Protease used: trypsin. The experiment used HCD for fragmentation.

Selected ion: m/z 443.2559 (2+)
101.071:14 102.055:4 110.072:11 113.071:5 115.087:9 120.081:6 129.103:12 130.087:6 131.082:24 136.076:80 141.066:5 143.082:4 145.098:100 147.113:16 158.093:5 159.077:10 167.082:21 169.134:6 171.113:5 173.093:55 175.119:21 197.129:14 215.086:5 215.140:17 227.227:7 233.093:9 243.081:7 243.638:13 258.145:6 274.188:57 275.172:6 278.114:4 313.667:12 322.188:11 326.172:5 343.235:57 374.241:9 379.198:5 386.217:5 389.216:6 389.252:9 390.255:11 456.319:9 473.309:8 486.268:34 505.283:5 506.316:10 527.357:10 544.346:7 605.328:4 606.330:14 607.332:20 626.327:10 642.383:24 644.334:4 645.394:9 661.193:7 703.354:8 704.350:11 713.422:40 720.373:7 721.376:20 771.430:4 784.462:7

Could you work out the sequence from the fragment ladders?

Precursor (2+) at m/z 443.2559: neutral mass 884.497 Da.

The y-ion series, read from the C-terminus, with a start of 19.018 (water plus a proton):
y1 147.113: +128.095 = K
y3 343.235: +196.122 = maybe P + V; order not shown
y4 456.319: +113.084 = L/I
y5 527.357: +71.038 = A
y6 642.383: +115.026 = a gap consistent with D
y7 713.422: +71.039 = A
y8 784.462: +71.040 = A
Beyond the last y ion, up to the whole peptide (MH+): 101.04 = T

Result: TAA(115.026 Da)AL(196.122 Da)K, incomplete where a mass is shown. I and L are not distinguished.

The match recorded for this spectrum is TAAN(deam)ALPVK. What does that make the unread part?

Gap 115.026 -> N(deam) (115.027)
Gap 196.122 -> PV (196.121)
The whole peptide comes to 884.497 Da, against 884.497 measured.

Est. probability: 99%
Annotation:
y_1-H2O	129.103
y_1-NH3	130.087
a_2	145.098
y_1	147.113
b_2	173.093
y_3	343.235
y_4	456.319
y_5	527.357
y_6	642.383
y_7	713.422
y_8	784.462